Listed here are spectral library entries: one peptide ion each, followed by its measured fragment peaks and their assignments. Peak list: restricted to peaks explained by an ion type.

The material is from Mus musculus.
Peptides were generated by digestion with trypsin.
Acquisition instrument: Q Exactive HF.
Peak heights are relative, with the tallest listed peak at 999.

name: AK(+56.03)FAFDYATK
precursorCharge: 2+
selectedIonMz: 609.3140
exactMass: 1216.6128
msms:
  84.081: 999  # imm(K-17)
  120.081: 368  # imm(F)
  136.076: 214  # imm(Y)
  239.140: 257  # b2-17
  248.160: 263  # y2
  256.165: 569  # b2
  319.198: 266  # y3
  403.233: 191  # b3
  482.260: 238  # y4
  497.200: 167  # internal-AFDY
  744.353: 196  # y6
  815.392: 235  # y7
  962.463: 500  # y8
Chance of being right: 0.90

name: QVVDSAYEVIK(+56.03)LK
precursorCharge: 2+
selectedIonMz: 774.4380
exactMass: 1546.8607
msms:
  129.102: 200  # y1-18
  136.075: 192  # imm(Y)
  147.113: 248  # y1
  200.139: 999  # a2
  210.123: 339  # b2-18
  228.134: 503  # b2
  260.196: 162  # y2
  310.174: 179  # b3-17
  392.179: 213  # internal-YEV
  424.222: 204  # b4-18
  444.317: 579  # y3
  557.399: 391  # y4
  765.430: 163  # parent-18^2
  765.924: 175  # parent-17^2
  785.509: 232  # y6
  948.573: 233  # y7
  1320.730: 307  # y11
Chance of being right: 0.90